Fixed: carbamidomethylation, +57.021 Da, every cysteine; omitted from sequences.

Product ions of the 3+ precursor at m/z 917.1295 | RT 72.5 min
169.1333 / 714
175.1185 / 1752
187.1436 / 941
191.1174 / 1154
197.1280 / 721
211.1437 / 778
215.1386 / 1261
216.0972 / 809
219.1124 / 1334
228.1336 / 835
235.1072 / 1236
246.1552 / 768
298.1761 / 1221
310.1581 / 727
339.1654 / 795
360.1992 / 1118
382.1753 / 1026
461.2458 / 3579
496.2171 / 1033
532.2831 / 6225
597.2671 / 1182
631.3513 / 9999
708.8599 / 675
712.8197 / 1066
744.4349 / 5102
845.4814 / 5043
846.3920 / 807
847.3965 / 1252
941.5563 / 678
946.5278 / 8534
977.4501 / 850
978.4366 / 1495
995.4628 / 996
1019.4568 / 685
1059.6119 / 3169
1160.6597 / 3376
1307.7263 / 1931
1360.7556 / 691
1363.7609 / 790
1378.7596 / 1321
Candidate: FAYNTGPLMGM[Oxidation]ATAFTLTTLVATNAR (95%)
Calculated monoisotopic mass: 2748.3615 Da; Error: +1.9 ppm; Bond coverage: 18 of 25; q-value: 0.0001; Protein's organism: Drosophila melanogaster; Order not shown by the fragments: F1-A2, G6-M9, G10-T13
Fragment annotation: 175.1185 y1; 246.1552 y2; 360.1992 y3; 461.2458 y4; 532.2831 y5; 631.3513 y6; 744.4349 y7; 845.4814 y8; 946.5278 y9; 1059.6119 y10; 1160.6597 y11; 1307.7263 y12; 1378.7596 y13; 219.1124 b2; 382.1753 b3; 496.2171 b4; 597.2671 b5; 995.4628 b9; 1360.7556 y13-18; 847.3965 b8-17; 977.4501 b9-18; 978.4366 b9-17; 191.1174 a2; 187.1436 internal TL-28; 197.1280 internal TL-18; 211.1437 internal PL; 215.1386 internal TL; 216.0972 internal NT; 235.1072 internal AY

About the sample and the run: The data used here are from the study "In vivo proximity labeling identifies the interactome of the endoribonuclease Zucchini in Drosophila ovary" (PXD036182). This one is from Drosophila melanogaster. Recorded for this sample: material: ovary; genotype: transgenic Zucchini-TurboID; treatment: bait: Zucchini-TurboID; extract: streptavidin-enriched biotinylated peptides. Proteolysis was carried out with trypsin. The spectra come from Orbitrap Eclipse, and fragmentation was by HCD.